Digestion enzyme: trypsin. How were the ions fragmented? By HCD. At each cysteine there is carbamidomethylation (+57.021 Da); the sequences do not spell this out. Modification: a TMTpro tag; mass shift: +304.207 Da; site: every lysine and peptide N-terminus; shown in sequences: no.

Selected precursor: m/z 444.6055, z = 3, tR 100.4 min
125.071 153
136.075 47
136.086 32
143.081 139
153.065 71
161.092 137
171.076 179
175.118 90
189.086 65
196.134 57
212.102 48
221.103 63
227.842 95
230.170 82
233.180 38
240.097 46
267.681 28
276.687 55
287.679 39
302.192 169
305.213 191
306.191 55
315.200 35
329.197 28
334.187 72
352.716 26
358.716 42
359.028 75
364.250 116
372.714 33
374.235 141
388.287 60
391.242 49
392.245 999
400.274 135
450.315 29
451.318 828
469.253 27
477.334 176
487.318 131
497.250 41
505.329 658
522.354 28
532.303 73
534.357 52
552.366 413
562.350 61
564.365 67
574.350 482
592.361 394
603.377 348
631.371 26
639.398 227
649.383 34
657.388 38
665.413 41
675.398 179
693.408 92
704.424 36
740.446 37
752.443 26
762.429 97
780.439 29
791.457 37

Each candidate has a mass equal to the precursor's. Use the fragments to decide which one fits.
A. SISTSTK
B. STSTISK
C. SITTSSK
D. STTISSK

Chosen: A (SISTSTK). Compare the matched b and y ions: 10 for A, 2 for B, 3 for C and 2 for D.

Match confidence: 99%
Annotation: {"y1 +K": 451.32, "y2 +T": 552.37, "y2++": 276.69, "y3 +S": 639.40, "y4 +T": 740.45, "b1 +S": 392.25, "b2 +I": 505.33, "b3 +S": 592.36, "b4 +T": 693.41, "b5 +S": 780.44, "y2-H2O": 534.36, "y2-H2O++": 267.68, "b2-H2O": 487.32, "b3-H2O": 574.35, "b4-H2O": 675.40, "b5-H2O": 762.43, "a1": 364.25, "a2": 477.33, "a3": 564.37, "a4": 665.41, "a5": 752.44, "internal-ST-CO": 161.09, "internal-ST-H2O": 171.08, "internal-ST": 189.09, "cleaved tag": 305.21}